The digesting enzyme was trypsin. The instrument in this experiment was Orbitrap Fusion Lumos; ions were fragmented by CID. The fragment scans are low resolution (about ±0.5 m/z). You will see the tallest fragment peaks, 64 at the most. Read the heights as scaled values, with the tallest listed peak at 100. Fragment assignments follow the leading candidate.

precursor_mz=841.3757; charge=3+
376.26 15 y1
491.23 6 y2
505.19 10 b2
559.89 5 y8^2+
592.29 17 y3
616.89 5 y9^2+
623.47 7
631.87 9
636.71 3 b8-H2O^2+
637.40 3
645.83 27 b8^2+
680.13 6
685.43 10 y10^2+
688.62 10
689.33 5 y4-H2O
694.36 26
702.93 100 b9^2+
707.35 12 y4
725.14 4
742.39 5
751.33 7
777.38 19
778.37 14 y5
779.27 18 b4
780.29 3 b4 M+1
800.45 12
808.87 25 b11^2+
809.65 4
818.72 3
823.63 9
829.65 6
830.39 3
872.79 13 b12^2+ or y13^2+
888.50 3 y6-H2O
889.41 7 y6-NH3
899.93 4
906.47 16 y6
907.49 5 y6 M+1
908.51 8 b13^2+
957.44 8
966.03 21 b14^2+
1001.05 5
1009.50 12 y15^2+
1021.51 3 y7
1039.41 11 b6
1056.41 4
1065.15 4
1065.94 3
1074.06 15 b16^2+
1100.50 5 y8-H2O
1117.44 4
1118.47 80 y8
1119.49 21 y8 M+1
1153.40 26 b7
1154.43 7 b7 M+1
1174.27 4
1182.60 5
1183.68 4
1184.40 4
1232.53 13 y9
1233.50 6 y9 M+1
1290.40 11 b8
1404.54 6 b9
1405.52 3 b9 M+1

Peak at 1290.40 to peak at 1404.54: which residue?
Between the peaks lies a gap of 114.14, matching asparagine (N), for which the residue mass is 114.04.

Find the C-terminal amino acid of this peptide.
K, lysine.

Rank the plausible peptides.
(tmt)-C(cam)DNC(cam)PYNHNPDQADTDK(tmt)
Confidence: 99%
Alternatives: none

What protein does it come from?
Thrombospondin-1 (Thbs1, P35441), residues 774 to 790.

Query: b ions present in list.
b2, b4, b6, b7, b8, b9, b11, b13, b14 and b16.